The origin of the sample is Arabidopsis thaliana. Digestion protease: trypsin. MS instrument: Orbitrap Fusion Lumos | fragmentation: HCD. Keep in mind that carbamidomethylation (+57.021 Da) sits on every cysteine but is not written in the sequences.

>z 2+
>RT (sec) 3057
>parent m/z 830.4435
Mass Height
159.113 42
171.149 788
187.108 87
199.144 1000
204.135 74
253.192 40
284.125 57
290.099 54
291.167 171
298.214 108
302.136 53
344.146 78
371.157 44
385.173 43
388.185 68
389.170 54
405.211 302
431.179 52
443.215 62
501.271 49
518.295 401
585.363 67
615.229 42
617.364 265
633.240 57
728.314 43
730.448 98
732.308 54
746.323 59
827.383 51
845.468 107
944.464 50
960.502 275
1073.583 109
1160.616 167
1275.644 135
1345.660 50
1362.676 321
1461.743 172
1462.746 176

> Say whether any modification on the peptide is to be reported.
No reportable modification.

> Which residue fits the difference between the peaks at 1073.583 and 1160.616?
The residue matching the gap of 87.033 is serine (S), residue mass 87.032.

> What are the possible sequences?
- VVVSDSLDDIVLNSGK: firm

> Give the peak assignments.
y2 204.135
y3 291.167
y4 405.211
y5 518.295
y6 617.364
y7 730.448
y8 845.468
y9 960.502
y10 1073.583
y11 1160.616
y12 1275.644
y13 1362.676
y14 1461.743
b2 199.144
b3 298.214
y2-NH3 187.108
y4-NH3 388.185
y5-NH3 501.271
y13-NH3 1345.660
a2 171.149
int VSD-H2O 284.125
int SDS 290.099
int VSD 302.136
int LDD 344.146
int VSDS 389.170
int DSLD 431.179
int DDIV 443.215
y14 M+1 1462.746

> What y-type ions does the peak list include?
y2, y3, y4, y5, y6, y7, y8, y9, y10, y11, y12, y13 and y14.